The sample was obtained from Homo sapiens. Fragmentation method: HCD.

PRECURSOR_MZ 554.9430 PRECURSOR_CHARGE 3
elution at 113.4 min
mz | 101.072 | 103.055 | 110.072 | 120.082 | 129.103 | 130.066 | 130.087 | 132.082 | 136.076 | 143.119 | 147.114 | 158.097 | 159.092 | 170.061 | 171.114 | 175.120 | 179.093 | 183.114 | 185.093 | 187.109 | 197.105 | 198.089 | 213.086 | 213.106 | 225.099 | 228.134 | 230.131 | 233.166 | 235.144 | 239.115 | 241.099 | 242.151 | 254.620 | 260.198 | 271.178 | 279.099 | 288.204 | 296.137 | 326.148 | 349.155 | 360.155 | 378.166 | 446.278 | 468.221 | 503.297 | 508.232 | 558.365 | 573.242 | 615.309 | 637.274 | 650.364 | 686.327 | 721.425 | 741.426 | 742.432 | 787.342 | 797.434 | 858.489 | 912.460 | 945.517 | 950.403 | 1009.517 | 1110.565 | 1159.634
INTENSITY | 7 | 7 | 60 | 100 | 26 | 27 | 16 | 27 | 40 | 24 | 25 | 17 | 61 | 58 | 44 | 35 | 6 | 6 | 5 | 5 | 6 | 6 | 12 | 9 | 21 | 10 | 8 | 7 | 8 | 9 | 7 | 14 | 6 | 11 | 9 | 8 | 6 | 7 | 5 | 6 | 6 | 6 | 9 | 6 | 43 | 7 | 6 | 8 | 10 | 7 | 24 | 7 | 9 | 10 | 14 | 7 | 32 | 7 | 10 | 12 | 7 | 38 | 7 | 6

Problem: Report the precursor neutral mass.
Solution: Result 1661.807 Da; calc: (m/z − 1.00728) × 3.

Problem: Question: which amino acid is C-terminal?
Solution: R (arginine).

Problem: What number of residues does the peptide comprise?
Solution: Its length is 15 residues.

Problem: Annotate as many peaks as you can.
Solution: 120.082 immonium F | 159.092 immonium W | 110.072 immonium H | 503.297 y5 | 1009.517 y9 | 175.120 y1 | 797.434 y7 | 650.364 y6 | 225.099 internal-SH | 213.086 internal-PD | 912.460 y8 | 615.309 y11-H2O(2+) | 239.115 internal-HT | 271.178 y2-NH3 | 446.278 y4 | 230.131 a2 | 296.137 internal-ASH | 1110.565 y10 | 288.204 y2 | 197.105 internal-SH-CO | 360.155 internal-PDF | 185.093 internal-PD-CO | 326.148 internal-SHT

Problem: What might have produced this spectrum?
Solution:
#1 WAASHTPDFFGSALR - 99%

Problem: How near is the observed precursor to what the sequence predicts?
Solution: By calculation the m/z is 554.9390, which means an error of +7.3 ppm.